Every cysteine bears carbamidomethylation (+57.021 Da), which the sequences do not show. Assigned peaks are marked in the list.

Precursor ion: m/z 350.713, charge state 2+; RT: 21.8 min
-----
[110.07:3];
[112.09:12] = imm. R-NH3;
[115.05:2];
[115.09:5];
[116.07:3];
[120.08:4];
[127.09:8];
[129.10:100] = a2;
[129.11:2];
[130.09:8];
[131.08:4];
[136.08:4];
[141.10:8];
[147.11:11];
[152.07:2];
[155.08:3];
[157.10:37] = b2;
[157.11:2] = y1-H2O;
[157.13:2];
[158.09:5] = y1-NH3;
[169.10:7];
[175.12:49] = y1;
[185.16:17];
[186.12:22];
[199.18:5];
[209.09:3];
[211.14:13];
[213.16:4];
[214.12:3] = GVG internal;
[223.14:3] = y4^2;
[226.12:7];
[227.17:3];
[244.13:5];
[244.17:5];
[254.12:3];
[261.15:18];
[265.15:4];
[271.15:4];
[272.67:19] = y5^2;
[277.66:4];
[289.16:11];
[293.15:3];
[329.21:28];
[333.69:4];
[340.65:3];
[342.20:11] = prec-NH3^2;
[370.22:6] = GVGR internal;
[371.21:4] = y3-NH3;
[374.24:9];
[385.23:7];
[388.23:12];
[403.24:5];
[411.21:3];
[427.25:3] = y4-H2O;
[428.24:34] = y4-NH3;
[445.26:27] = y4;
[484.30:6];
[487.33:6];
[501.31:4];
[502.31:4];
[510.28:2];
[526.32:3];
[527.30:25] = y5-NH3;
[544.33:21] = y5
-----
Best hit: VGVGRGR
Reliability: possible, 55%

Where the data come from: Organisms in this study: Mycobacterium tuberculosis and Homo sapiens. The sample: extract: FASP tryptic digest. The peptides come from proteins digested with trypsin. The spectra come from Q Exactive, and fragmentation was by HCD.